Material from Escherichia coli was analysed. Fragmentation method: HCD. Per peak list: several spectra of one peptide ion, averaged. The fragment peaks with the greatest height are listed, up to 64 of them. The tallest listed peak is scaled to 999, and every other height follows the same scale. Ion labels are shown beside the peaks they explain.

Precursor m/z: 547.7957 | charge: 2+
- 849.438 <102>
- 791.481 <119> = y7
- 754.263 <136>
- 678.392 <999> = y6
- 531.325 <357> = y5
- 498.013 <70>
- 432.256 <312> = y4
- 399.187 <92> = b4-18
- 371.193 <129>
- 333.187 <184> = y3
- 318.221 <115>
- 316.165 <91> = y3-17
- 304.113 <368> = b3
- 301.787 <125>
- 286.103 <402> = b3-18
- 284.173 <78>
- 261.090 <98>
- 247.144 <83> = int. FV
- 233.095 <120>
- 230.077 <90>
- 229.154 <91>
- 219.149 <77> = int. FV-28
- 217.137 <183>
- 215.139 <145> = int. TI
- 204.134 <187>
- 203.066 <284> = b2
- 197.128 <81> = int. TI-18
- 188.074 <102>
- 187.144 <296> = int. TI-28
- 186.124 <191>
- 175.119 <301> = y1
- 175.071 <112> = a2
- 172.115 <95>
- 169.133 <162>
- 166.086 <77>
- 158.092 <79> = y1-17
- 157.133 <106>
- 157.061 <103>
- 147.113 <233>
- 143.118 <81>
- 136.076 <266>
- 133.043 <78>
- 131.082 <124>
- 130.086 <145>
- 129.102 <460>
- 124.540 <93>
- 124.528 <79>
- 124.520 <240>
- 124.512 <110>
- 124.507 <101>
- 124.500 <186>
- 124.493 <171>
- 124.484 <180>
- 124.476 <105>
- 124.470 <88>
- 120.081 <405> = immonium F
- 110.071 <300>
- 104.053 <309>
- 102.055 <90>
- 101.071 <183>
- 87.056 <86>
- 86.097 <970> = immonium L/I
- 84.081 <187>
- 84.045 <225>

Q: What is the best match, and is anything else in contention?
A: SDTIFVVGTR
Estimated probability: 99%

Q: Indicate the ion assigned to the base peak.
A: m/z 678.392 = y6; the last 6 residues (FVVGTR), charge 1+.

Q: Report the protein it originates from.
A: Glutamate/aspartate import solute-binding protein (gltI, P37902), residues 127 to 136.

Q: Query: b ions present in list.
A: b2 and b3.